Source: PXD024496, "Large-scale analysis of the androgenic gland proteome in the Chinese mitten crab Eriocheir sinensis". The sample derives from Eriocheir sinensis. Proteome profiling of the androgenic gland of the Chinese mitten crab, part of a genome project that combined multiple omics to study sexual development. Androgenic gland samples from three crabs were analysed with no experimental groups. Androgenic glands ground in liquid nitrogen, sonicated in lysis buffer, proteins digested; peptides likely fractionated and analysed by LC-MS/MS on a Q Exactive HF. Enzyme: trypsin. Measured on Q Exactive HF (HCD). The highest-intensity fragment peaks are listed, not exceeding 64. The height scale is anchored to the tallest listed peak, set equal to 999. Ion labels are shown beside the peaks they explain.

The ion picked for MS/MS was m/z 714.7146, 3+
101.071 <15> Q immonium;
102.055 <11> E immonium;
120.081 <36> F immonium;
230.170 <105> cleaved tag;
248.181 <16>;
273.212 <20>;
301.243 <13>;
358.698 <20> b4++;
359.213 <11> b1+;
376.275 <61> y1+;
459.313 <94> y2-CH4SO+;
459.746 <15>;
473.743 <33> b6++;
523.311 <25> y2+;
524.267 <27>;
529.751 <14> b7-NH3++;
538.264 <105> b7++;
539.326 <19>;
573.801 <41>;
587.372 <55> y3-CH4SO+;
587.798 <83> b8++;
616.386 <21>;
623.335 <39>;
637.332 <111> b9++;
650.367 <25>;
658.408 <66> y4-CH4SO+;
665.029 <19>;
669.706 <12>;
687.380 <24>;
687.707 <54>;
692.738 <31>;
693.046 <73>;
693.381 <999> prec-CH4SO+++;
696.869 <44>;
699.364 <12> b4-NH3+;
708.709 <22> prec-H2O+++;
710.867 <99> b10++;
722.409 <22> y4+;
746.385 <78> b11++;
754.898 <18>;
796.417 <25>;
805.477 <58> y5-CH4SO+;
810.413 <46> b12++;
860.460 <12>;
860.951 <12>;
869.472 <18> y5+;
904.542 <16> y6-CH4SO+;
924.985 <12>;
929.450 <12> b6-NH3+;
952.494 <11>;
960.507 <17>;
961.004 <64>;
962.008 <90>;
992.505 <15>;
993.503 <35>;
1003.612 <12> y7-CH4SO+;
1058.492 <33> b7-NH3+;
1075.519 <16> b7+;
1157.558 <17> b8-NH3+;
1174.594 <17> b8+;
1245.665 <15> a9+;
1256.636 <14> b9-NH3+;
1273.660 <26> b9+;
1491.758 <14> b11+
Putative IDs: {"(+229.16)-ESNRTEEVVFAQM(+15.99)K(+229.16)": "99%"}
Calculated mass: 2141.1192 Da; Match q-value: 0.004; Observed mass: 2141.122 Da